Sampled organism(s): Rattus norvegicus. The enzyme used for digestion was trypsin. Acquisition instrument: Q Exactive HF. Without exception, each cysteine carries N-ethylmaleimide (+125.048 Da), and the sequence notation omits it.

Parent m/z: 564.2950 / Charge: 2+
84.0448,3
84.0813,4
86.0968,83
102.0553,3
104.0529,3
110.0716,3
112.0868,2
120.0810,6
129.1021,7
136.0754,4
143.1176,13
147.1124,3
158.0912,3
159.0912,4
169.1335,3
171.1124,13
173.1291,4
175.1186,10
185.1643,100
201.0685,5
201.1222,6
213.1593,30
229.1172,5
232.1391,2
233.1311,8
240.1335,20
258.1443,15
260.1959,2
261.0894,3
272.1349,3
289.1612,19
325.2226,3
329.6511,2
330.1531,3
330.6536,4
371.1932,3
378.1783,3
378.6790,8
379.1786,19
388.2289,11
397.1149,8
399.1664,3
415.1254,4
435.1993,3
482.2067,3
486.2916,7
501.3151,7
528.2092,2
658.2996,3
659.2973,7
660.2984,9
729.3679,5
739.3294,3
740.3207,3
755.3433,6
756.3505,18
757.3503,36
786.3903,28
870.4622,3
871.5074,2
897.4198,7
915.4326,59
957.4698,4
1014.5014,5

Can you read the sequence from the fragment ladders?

The 2+ precursor ion, m/z 564.2950, has neutral mass 1126.575 Da.

The y ions, taken from the C-terminus, build up from water plus a proton (19.018):
y1 175.1186: +156.1008 = R
y2 232.1391: +57.0205 = G
y3 289.1612: +57.0221 = G
y4 388.2289: +99.0677 = V
y5 501.3151: +113.0862 = L/I
y6 729.3679: +228.0528 = C(+125.05)
y7 786.3903: +57.0224 = G
y8 915.4326: +129.0423 = E
y9 1014.5014: +99.0688 = V
Going from the last y ion to the whole peptide (MH+): 113.08 = L/I

So the match is LVEGCLVGGR, and its mass works out to 1126.580 Da. The mass differences alone cannot distinguish L from I.

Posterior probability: 99%
Peak assignments:
84.0448 → E-H2O immonium
86.0968 → L/I immonium
102.0553 → E immonium
112.0868 → R-NH3 immonium
158.0912 → y1-NH3
175.1186 → y1
185.1643 → a2
201.1222 → int. VE-CO
213.1593 → b2
229.1172 → int. VE
232.1391 → y2
272.1349 → y3-NH3
289.1612 → y3
388.2289 → y4
397.1149 → int. EGC-H2O
399.1664 → int. GCL
415.1254 → int. EGC
501.3151 → y5
528.2092 → int. EGCL
729.3679 → y6
786.3903 → y7
897.4198 → y8-H2O
915.4326 → y8
1014.5014 → y9